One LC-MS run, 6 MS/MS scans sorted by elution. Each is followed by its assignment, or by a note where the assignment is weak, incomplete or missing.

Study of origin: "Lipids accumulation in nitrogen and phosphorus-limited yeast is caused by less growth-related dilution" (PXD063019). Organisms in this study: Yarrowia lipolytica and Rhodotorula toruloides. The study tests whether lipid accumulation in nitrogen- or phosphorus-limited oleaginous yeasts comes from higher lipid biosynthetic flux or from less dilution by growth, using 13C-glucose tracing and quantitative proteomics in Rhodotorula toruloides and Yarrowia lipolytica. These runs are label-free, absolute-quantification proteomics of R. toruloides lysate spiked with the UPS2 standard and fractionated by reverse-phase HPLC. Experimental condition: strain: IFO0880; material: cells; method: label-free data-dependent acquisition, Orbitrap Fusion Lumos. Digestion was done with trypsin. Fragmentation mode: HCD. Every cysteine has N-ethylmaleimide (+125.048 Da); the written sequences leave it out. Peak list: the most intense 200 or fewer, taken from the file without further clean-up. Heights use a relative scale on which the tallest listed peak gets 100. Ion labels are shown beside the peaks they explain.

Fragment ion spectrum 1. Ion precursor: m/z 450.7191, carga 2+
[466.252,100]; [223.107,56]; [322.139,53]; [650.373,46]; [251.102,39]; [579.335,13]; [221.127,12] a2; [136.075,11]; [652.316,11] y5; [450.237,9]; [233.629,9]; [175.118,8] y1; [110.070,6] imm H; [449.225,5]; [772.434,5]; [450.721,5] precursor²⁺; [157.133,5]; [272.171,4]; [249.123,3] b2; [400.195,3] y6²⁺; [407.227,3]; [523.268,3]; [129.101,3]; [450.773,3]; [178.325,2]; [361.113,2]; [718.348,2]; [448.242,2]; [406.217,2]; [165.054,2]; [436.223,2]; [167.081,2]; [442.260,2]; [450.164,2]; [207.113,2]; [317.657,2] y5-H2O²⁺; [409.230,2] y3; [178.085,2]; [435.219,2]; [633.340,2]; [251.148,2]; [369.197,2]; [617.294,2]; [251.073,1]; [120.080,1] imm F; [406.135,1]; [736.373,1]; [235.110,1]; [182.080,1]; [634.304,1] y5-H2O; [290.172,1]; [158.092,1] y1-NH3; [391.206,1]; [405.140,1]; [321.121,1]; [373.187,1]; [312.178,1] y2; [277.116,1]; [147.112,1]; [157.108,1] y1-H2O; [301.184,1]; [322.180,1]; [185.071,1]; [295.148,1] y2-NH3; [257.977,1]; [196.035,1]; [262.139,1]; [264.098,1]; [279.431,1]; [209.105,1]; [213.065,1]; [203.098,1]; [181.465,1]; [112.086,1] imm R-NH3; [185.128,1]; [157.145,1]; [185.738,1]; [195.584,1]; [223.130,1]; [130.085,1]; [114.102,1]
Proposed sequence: TFQDPHR - 60% or anything else - 40%
Likely interfering peptide: SYAIPGHR [z=2] - b2 251.102, b3 322.139, y3 369.197, y4 466.252, y5 579.335, y6 650.373

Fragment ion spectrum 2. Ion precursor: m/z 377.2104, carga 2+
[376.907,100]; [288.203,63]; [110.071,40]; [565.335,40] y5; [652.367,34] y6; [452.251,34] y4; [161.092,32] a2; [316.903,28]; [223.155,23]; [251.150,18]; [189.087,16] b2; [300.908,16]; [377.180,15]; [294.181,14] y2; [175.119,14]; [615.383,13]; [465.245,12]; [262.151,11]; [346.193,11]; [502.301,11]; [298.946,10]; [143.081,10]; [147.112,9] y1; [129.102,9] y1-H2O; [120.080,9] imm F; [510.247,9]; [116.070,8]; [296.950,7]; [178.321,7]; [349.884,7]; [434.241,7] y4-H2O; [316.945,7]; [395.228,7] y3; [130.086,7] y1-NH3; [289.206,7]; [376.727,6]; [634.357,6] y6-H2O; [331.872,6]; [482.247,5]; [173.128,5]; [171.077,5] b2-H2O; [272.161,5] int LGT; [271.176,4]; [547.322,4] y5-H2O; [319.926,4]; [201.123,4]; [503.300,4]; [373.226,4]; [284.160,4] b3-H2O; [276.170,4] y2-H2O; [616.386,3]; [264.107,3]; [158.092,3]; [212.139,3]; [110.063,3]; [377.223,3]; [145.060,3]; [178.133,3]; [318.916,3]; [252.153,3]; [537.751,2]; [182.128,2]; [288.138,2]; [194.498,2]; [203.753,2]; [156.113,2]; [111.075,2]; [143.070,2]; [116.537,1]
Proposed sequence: TSLGTFK - 98%

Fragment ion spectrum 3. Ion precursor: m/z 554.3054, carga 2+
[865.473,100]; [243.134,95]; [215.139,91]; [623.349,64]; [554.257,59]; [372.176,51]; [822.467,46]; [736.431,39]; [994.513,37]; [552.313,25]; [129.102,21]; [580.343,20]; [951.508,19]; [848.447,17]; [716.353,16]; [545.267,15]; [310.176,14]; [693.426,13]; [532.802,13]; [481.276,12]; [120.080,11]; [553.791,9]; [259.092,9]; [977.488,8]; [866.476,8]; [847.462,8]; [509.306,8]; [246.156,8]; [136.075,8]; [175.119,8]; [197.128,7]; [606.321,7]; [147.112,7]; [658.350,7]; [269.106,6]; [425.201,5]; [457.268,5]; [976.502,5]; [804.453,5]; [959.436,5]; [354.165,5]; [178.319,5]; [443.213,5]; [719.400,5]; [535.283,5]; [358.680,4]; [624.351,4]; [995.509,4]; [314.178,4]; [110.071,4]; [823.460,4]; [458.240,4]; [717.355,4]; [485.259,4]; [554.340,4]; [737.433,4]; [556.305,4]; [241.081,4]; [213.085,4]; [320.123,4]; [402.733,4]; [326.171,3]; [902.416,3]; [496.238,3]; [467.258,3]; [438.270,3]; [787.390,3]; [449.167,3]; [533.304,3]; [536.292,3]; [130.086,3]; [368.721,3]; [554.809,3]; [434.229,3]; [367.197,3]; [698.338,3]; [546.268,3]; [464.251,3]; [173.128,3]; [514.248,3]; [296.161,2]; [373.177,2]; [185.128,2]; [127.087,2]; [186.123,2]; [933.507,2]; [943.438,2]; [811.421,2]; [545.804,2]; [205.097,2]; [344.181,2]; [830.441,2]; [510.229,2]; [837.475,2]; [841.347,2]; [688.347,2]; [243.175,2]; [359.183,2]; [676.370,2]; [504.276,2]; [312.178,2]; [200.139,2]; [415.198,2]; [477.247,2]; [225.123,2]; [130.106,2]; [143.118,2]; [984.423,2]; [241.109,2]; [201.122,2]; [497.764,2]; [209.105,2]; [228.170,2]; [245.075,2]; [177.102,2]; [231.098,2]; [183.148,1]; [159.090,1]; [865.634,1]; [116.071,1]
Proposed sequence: unknown

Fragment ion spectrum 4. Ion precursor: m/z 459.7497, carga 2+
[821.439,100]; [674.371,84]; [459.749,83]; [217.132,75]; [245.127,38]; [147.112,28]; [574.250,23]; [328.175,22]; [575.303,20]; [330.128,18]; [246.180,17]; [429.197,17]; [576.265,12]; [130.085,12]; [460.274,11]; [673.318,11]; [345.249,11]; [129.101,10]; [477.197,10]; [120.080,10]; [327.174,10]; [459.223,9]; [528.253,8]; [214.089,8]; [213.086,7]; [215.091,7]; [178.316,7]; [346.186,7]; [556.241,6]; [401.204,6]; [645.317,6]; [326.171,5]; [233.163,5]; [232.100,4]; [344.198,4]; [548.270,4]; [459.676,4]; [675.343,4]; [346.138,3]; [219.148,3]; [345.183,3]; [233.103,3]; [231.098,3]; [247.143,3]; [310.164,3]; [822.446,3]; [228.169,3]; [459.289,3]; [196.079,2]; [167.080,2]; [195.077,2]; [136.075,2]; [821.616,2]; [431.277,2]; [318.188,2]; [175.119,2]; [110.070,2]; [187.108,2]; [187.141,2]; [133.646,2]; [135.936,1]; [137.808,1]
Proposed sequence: no confident match

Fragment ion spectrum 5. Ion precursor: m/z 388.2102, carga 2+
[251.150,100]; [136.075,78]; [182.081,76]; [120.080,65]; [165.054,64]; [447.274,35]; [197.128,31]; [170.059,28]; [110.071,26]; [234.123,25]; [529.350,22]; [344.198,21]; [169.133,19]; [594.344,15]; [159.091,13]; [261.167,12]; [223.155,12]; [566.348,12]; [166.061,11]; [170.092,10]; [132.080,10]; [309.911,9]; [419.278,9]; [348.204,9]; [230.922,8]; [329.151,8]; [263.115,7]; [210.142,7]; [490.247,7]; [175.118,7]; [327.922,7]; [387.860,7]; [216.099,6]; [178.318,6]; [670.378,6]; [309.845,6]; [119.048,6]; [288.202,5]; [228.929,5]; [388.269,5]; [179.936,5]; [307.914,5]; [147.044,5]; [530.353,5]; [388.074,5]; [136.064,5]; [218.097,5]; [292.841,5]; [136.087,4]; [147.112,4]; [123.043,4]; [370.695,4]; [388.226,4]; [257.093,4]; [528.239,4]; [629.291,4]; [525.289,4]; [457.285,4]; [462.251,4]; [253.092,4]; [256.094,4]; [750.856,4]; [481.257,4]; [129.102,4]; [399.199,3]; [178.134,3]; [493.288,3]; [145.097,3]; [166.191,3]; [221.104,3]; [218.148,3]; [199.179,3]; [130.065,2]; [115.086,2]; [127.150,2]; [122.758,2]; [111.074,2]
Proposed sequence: no confident match

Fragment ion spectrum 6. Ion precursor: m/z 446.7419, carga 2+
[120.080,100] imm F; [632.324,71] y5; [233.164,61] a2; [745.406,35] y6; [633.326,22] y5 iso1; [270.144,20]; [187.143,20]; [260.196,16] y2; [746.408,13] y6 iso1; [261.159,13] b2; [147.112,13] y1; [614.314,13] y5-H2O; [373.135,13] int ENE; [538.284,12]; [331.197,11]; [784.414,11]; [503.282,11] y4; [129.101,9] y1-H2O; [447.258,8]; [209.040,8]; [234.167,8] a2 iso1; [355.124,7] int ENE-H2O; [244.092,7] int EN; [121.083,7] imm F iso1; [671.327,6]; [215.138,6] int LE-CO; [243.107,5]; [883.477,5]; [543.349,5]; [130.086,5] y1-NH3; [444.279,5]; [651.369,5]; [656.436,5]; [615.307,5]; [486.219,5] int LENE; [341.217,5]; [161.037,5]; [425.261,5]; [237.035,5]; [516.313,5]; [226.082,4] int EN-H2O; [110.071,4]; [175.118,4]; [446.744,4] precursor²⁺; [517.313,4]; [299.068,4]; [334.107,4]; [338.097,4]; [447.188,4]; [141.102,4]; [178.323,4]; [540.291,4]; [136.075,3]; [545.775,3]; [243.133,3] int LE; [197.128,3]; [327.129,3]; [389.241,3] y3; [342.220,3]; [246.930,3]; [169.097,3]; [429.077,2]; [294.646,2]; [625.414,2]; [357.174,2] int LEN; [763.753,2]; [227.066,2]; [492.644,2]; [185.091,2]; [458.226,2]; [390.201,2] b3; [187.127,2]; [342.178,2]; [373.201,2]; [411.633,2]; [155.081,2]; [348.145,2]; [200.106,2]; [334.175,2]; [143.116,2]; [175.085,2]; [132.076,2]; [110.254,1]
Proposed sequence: FLENEIK - 95%